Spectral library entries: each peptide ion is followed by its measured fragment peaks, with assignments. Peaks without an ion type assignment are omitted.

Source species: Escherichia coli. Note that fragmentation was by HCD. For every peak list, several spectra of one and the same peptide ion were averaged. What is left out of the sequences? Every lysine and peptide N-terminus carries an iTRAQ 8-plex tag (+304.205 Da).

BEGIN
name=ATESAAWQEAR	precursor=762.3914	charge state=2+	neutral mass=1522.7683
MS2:
101.07;8 <imm. Q>
158.09;21 <y1-NH3>
159.09;49 <imm. W>
175.12;67 <y1>
229.13;11 <y2-NH3>
246.16;84 <y2>
305.21;36 <whole tag>
348.25;14 <a1>
375.20;8 <y3>
376.25;100 <b1>
477.30;11 <b2>
486.23;8 <y4-NH3>
503.26;12 <y4>
606.34;17 <b3>
689.34;16 <y5>
693.37;12 <b4>
753.39;13 <p-H2O++>
760.38;16 <y6>
764.41;24 <b5>
831.42;13 <y7>
835.45;40 <b6>
918.45;35 <y8>
1021.52;8 <b7>
1047.49;20 <y9>
1148.54;69 <y10>
END
Certainty: confident

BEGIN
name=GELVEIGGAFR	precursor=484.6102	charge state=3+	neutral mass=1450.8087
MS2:
102.06;44 <imm. E>
158.09;21 <y1-NH3>
175.12;47 <y1>
186.09;6 <internal GGA>
201.12;6 <internal VE-CO>
229.12;11 <internal VE>
305.16;23 <y2-NH3>
305.21;11 <whole tag>
362.23;23 <b1>
450.25;12 <y4>
463.28;16 <a2>
491.28;100 <b2>
507.27;90 <y5>
576.37;18 <a3>
604.36;89 <b3>
620.36;31 <y6>
703.43;21 <b4>
731.39;7 <y7-H2O>
749.40;33 <y7>
832.47;21 <b5>
END
Certainty: confident

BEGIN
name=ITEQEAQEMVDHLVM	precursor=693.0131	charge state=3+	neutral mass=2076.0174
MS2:
101.07;34 <imm. Q>
102.06;45 <imm. E>
104.05;29 <imm. M>
110.07;100 <imm. H>
150.06;26 <y1>
305.21;24 <whole tag>
366.18;11 <internal DHL>
418.30;59 <b1>
465.25;9 <internal VDHL>
501.34;10 <b2-H2O>
519.35;17 <b2>
648.39;26 <b3>
776.45;23 <b4>
905.50;18 <b5>
976.53;8 <b6>
END
Certainty: confident